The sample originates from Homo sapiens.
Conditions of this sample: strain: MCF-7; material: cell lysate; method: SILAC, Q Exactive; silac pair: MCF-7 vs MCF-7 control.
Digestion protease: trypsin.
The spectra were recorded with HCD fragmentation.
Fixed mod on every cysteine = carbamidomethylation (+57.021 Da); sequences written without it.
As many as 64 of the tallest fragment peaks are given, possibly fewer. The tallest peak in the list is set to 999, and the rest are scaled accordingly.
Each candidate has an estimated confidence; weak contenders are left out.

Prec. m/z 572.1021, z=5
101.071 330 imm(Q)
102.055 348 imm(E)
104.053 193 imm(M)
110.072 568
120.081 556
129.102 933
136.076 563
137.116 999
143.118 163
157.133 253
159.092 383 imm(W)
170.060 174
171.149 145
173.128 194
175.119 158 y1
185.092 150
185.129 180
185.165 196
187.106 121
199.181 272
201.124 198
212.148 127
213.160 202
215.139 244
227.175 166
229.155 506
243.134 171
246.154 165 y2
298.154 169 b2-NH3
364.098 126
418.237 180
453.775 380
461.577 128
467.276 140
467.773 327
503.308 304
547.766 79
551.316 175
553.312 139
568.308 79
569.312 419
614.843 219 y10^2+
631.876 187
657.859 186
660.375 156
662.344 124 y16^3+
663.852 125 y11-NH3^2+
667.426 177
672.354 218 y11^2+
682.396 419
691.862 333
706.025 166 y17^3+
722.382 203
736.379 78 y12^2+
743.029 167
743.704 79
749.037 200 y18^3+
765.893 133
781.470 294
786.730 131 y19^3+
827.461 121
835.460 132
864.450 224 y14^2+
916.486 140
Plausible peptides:
  WKALIEMEKQQQDQVDRNIKEAR	fairly confident, 90%
Modifications: none
Calculated monoisotopic mass: 2855.4712 Da
Matched intensity: 21%
Backbone bonds with an ion: 10 of 22
Source protein: Non-POU domain-containing octamer-binding protein (NONO, Q15233)
Protein positions: 271-293
Precursor neutral mass: 2855.474 Da